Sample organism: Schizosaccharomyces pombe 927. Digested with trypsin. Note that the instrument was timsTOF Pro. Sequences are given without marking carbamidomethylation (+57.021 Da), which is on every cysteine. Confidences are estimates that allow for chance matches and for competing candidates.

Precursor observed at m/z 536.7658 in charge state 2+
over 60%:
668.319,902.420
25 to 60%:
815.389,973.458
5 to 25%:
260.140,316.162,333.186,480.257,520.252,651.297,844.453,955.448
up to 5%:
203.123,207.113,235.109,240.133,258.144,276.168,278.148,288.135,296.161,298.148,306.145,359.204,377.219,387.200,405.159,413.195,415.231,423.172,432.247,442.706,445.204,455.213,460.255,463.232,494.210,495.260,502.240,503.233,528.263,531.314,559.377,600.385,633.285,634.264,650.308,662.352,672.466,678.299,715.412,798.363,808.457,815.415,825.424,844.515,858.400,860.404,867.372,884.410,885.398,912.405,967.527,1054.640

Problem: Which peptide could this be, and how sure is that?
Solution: {"VASFMGFGTR": "99%"}

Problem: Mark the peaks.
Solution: 276.168 y(2), 333.186 y(3), 480.257 y(4), 668.319 y(6), 815.389 y(7), 902.420 y(8), 973.458 y(9), 258.144 b(3), 316.162 y(3)-NH3, 463.232 y(4)-NH3, 520.252 y(5)-NH3, 260.140 y(5)-H2O++, 650.308 y(6)-H2O, 651.297 y(6)-NH3, 798.363 y(7)-NH3, 884.410 y(8)-H2O, 885.398 y(8)-NH3, 442.706 y(8)-H2O++, 955.448 y(9)-H2O, 240.133 b(3)-H2O, 387.200 b(4)-H2O, 207.113 internal SF-CO, 235.109 internal SF, 288.135 internal ASF-H2O, 306.145 internal ASF, 423.172 internal SFMG

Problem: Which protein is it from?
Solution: Stress response protein ish1 (ish1, Q9Y7X6), residues 632 to 641.